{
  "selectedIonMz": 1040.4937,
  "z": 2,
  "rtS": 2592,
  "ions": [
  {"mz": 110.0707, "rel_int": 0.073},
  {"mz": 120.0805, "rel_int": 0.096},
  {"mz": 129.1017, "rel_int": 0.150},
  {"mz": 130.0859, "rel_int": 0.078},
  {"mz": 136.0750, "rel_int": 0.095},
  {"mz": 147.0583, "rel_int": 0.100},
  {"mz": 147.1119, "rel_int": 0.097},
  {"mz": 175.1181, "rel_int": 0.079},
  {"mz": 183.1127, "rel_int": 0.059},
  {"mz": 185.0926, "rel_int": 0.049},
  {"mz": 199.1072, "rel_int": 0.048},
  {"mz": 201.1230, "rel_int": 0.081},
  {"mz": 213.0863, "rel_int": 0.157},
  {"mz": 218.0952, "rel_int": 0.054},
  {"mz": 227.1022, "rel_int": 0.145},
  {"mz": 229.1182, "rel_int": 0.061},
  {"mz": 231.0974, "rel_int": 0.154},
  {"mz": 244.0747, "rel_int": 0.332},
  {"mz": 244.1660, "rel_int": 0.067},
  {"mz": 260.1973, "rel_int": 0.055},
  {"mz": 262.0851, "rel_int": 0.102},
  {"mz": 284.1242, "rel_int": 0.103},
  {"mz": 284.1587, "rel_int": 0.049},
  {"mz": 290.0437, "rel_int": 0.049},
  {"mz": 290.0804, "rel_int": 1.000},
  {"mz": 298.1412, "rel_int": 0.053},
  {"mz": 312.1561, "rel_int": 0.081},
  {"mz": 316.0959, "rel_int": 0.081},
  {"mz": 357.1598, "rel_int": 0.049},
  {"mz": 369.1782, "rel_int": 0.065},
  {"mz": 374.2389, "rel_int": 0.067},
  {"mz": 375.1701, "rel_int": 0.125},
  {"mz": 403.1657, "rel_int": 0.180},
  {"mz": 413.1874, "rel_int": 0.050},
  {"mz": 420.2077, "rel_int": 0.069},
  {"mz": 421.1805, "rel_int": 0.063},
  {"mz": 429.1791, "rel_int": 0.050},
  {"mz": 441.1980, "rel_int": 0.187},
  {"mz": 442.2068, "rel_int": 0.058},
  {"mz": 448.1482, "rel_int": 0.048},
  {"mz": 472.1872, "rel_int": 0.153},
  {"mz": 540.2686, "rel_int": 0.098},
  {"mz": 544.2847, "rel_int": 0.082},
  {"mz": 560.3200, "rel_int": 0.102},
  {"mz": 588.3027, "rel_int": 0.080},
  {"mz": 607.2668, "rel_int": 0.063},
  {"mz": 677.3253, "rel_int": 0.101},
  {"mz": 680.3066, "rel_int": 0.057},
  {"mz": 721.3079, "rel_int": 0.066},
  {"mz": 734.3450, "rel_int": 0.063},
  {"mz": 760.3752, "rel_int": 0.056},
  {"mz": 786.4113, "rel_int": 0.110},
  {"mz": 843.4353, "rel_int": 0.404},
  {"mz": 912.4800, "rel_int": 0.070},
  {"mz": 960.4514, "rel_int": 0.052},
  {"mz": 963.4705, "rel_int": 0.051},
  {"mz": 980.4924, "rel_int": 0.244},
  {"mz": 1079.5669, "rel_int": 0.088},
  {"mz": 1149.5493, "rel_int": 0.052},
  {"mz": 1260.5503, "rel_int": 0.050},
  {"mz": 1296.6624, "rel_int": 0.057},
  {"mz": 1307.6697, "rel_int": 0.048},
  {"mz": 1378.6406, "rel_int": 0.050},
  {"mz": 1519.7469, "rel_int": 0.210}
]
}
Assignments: 147.1119 = y1+; 260.1973 = y2+; 374.2389 = y3+; 560.3200 = y4+; 786.4113 = y6+; 843.4353 = y7+; 980.4924 = y8+; 1079.5669 = y9+; 1307.6697 = y11+; 1519.7469 = y13+; 760.3752 = y13++; 290.0804 = b2+; 403.1657 = b3+; 129.1017 = y1-H2O+; 130.0859 = y1-NH3+; 963.4705 = y8-NH3+; 472.1872 = b4-H2O+; 147.0583 = a1+; 262.0851 = a2+; 375.1701 = a3+; 183.1127 = int(IS-H2O); 185.0926 = int(PD-CO); 199.1072 = int(PE-CO); 201.1230 = int(IS); 213.0863 = int(PD); 227.1022 = int(PE); 229.1182 = int(DI); 284.1242 = int(APD); 312.1561 = int(PDV); 421.1805 = int(HGPE); 441.1980 = int(PDVE); 540.2686 = int(PDVEV); 677.3253 = int(PDVEVH); 110.0707 = imm(H)
Sequence: (+43.01)-MDISAPDVEVHGPEWNLK (85%); else another sequence or form (15%)
PTMs: carbamylation on the N-terminus; Chemical formula: C91H138N24O30S; Theoretical neutral mass: 2078.9731 Da; Error: -0.1 ppm; Explained intensity: 68%; Backbone bonds with an ion: 12 of 17; Protein match: AHNAK nucleoprotein (Ahnak, E9Q616); Protein's organism: Mus musculus; Order not fixed by the main ion series: M1-D2, S4-A5, P6-D7, V8-E9, P13-E14

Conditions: The biological material was derived from Mus musculus. Experimental condition: material: keratinocytes; genotype: Cre-inducible TurboID-MAP3K1 transgenic. Digestion enzyme: trypsin. The peptide ions were fragmented by HCD; the mass spectrometer was Orbitrap Eclipse.